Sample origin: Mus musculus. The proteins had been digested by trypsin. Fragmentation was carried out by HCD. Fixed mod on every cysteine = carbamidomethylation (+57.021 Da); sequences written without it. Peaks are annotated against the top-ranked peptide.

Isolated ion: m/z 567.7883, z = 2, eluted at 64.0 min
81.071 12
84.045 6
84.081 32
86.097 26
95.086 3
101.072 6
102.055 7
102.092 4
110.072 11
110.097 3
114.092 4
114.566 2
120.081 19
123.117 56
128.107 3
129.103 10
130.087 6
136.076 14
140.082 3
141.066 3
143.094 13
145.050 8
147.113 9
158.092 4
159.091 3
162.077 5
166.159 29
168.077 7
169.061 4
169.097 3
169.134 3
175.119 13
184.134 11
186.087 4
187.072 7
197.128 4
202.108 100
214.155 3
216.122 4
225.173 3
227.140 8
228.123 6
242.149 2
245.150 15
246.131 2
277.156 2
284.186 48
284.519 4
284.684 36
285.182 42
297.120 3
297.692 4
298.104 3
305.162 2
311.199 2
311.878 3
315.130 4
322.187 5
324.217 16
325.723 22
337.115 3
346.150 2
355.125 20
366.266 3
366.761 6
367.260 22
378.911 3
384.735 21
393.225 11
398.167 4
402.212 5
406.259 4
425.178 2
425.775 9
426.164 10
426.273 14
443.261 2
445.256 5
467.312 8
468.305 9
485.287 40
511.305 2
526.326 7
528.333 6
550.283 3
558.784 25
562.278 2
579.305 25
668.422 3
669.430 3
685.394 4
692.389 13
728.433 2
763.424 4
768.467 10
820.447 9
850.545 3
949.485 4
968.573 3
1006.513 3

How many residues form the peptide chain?
10 residues.

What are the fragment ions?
[(175.119, "y1 +R"), (322.187, "y2 +F"), (393.225, "y3 +A"), (579.305, "y4 +W"), (692.389, "y5 +I"), (763.424, "y6 +A"), (820.447, "y7 +G"), (949.485, "y8 +E"), (1006.513, "y9 +G"), (186.087, "b2 +QG"), (315.130, "b3 +E"), (305.162, "y2-NH3"), (562.278, "y4-NH3"), (402.212, "y7-NH3^2"), (168.077, "b2-H2O"), (169.061, "b2-NH3"), (297.120, "b3-H2O"), (298.104, "b3-NH3"), (355.125, "b4-NH3"), (425.178, "b5-H2O"), (426.164, "b5-NH3"), (101.072, "a1"), (158.092, "a2"), (558.784, "precursor-H2O^2"), (242.149, "internal-GAI"), (84.045, "imm E-H2O"), (86.097, "imm L/I"), (102.055, "imm E"), (120.081, "imm F"), (159.091, "imm W")]

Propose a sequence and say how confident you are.
QGEGAIWAFR (0.99)

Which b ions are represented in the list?
b2 and b3.

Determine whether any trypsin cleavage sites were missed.
The peptide contains none.

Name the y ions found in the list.
y1, y2, y3, y4, y5, y6, y7, y8 and y9.

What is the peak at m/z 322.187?
It is y2 at m/z 322.187: the last 2 residues (FR), charge 1+.